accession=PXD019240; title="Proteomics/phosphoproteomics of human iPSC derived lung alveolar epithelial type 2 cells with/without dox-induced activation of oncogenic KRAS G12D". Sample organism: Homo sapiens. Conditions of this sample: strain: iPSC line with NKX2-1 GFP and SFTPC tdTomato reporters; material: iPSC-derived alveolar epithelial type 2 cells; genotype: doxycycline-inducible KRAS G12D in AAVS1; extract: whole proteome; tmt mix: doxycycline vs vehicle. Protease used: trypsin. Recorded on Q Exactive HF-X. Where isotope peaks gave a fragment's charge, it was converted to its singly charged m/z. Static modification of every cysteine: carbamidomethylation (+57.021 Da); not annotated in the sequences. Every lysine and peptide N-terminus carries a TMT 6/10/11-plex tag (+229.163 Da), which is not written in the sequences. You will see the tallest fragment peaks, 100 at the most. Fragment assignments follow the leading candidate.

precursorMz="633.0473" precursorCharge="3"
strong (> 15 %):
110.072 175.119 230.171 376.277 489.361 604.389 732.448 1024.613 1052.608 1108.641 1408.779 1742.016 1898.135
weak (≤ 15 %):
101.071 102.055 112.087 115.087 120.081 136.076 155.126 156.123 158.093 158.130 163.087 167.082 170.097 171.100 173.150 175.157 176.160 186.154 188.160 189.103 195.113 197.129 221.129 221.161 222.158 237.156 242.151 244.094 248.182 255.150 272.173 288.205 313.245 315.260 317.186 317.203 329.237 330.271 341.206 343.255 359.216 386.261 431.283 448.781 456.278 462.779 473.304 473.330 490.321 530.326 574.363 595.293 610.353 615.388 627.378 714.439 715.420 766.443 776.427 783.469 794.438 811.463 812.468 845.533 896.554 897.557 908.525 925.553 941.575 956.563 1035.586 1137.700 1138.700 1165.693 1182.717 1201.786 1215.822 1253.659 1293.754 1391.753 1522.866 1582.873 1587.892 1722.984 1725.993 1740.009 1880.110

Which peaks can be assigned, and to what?
| m/z | ion |
|---|---|
| 376.28 | y1 +K |
| 489.36 | y2 +L |
| 604.39 | y3 +D |
| 732.45 | y4 +Q |
| 845.53 | y5 +I |
| 317.20 | b1 +S |
| 473.30 | b2 +R |
| 237.16 | b2++ |
| 627.38 | b4 +PG |
| 811.46 | b6 +PS |
| 462.78 | b7++ +L |
| 1052.61 | b8 +Q |
| 1165.69 | b9 +I |
| 1293.75 | b10 +Q |
| 1408.78 | b11 +D |
| 714.44 | y4-H2O |
| 715.42 | y4-NH3 |
| 956.56 | y6-NH3 |
| 456.28 | b2-NH3 |
| 610.35 | b4-NH3 |
| 794.44 | b6-NH3 |
| 1035.59 | b8-NH3 |
| 1391.75 | b11-NH3 |
| 783.47 | a6 |
| 1024.61 | a8 |
| 1137.70 | a9 |
| 101.07 | immonium Q |
| 112.09 | immonium R-NH3 |
| 230.17 | intact tag |
| 1138.70 | a9 isotope |

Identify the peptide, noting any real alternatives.
SRPGPSLQIQDLK 99%

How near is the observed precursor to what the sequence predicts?
The computed m/z is 633.0472; the error is therefore +0.1 ppm.

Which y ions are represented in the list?
y1, y2, y3, y4 and y5.